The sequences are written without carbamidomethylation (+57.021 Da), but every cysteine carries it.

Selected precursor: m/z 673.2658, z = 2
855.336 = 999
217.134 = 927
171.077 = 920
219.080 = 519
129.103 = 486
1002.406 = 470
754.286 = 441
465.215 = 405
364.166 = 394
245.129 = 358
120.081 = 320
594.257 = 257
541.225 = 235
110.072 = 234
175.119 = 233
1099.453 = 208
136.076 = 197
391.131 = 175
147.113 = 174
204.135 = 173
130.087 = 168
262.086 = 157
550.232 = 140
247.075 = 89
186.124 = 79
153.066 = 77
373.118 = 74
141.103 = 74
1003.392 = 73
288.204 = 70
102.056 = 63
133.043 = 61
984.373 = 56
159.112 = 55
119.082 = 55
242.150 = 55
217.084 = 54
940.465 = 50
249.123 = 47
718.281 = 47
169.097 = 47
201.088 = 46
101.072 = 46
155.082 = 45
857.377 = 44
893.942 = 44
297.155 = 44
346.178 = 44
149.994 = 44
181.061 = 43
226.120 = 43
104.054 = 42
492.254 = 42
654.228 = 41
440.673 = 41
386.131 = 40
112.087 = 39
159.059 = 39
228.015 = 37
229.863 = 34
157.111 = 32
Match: DMPFTCETCGK
Confidence: 99%
Modified residues: only the fixed ones; Neutral mass: 1344.517 Da
Peak assignments: 102.06 -> immonium E, 104.05 -> immonium M, 120.08 -> immonium F, 129.10 -> y1-H2O, 130.09 -> y1-NH3, 133.04 -> immonium C(cam), 147.11 -> y1, 186.12 -> y2-H2O, 204.14 -> y2, 217.13 -> internal PF-CO, 219.08 -> a2, 245.13 -> internal PF, 247.08 -> b2, 249.12 -> internal FT, 262.09 -> internal TC, 346.18 -> internal PFT, 364.17 -> y3, 373.12 -> internal TCE-H2O, 391.13 -> internal TCE, 465.22 -> y4, 541.23 -> y9-H2O++, 550.23 -> y9++, 594.26 -> y5, 754.29 -> y6, 855.34 -> y7, 1002.41 -> y8, 1099.45 -> y9

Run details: The sample derives from Homo sapiens. Conditions of this sample: material: primary fibroblasts; treatment: untreated control; extract: nuclear protein fraction; method: LC-MS/MS Q Exactive, data-dependent, label-free. The protein sample was treated with trypsin for digestion. The peptide ions were fragmented by HCD.